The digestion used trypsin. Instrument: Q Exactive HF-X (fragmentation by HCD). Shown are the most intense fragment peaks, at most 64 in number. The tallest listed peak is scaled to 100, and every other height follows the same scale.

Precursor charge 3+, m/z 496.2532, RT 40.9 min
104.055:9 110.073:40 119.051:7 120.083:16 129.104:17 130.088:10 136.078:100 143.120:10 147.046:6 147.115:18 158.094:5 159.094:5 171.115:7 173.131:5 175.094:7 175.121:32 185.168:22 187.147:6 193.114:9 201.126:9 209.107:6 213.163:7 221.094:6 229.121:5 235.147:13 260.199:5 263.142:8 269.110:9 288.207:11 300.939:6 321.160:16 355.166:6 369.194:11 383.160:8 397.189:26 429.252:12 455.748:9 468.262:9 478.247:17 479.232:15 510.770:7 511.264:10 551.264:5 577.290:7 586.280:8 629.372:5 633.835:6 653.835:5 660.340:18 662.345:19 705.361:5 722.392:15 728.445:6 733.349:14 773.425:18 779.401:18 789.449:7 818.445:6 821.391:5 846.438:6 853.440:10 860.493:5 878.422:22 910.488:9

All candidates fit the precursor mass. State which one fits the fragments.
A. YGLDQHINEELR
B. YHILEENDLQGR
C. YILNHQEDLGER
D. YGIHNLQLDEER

(A)

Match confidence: 99%
Annotation: 110.073 (imm H), 136.078 (imm Y), 158.094 (y1-NH3), 175.121 (y1), 221.094 (b2), 288.207 (y2), 455.748 (y7++), 510.770 (y8-H2O++), 511.264 (y8-NH3++), 577.290 (y9++), 633.835 (y10++), 653.835 (y11-NH3++), 660.340 (y5), 662.345 (y11++), 773.425 (y6), 910.488 (y7)